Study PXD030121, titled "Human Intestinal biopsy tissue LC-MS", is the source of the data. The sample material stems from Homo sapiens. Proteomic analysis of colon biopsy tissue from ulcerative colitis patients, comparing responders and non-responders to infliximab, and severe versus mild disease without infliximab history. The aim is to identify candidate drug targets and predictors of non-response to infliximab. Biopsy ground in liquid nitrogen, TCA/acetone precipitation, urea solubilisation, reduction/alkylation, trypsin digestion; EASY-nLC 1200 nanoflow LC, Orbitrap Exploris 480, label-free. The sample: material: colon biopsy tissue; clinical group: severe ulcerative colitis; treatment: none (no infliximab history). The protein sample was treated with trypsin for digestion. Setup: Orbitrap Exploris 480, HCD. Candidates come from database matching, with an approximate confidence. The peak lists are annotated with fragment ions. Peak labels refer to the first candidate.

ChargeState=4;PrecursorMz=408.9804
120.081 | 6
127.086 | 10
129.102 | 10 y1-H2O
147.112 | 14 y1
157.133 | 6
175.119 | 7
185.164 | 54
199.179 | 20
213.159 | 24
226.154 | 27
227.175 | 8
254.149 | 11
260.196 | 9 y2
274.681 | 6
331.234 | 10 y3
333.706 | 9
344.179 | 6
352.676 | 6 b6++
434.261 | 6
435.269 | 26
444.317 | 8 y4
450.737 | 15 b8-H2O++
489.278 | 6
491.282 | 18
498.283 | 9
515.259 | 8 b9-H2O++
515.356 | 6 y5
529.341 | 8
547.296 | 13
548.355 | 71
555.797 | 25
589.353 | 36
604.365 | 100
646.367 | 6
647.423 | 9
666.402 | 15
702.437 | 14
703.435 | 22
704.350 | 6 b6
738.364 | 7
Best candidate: THHLSQITEAALALK
Conf.: fairly high
Mass error: -4.3 ppm; Explained intensity: 14%; Cleavages seen: 6 of 14; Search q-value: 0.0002; Protein: Dysferlin (DYSF, O75923); Position in protein: 745-759; Organism: Homo sapiens; Observed mass: 1631.892 Da